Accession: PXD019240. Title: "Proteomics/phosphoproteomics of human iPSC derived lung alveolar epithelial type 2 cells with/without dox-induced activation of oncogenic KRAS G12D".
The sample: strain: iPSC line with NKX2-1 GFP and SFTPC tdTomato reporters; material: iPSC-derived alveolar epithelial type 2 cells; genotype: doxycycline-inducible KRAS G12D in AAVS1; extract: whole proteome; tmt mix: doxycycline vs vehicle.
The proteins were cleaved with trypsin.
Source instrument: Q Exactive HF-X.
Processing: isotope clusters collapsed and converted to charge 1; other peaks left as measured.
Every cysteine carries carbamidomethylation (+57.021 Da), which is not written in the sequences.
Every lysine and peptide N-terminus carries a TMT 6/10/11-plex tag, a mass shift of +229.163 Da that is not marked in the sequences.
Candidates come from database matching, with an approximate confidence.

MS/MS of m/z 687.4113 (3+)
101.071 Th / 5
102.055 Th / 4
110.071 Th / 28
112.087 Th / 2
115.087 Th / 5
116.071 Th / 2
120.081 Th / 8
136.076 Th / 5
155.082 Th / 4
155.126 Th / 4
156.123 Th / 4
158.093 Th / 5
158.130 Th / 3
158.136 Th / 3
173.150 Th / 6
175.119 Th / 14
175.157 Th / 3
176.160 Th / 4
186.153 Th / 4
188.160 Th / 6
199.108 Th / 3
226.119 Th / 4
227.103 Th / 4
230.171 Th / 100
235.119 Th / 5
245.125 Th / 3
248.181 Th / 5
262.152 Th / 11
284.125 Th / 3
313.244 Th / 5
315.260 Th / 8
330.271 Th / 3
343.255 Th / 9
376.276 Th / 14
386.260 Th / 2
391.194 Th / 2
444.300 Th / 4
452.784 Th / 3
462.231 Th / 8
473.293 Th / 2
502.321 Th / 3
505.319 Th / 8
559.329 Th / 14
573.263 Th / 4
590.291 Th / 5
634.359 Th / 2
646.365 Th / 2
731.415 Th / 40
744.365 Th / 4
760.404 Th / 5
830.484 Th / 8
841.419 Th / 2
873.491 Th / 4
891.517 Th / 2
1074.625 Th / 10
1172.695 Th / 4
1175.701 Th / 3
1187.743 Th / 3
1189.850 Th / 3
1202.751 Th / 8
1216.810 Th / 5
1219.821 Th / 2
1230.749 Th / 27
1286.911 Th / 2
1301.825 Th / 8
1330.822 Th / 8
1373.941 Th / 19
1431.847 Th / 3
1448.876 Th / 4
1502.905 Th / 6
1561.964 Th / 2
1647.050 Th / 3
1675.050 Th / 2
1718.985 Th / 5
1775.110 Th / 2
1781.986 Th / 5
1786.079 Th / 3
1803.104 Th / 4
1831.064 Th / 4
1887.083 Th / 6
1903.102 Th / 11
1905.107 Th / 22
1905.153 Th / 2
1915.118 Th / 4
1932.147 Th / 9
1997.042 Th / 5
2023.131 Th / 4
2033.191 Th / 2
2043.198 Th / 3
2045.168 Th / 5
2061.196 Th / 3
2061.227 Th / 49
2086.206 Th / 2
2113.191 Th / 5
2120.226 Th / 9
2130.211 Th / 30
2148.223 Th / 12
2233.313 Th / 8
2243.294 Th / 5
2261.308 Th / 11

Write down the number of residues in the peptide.
Length: 12 residues.

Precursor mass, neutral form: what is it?
Take the m/z, subtract 1.00728, multiply what remains by 3, and you get 2059.212 Da.

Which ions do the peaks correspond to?
y1 +K (376.28), y2 +E (505.32), y3 +E (634.36), y4 +P (731.42), y5 +V (830.48), y6 +K (1187.74), b1 +L (343.26), b2 +T (444.30), b3 +D (559.33), b4 +S (646.37), b5 +N (760.40), b6 +L (873.49), b7 +K (1230.75), a1 (315.26), a7 (1202.75), immonium E (102.06), cleaved tag (230.17)

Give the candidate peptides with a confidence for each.
LTDSNLKVPEEK
ID confidence: very high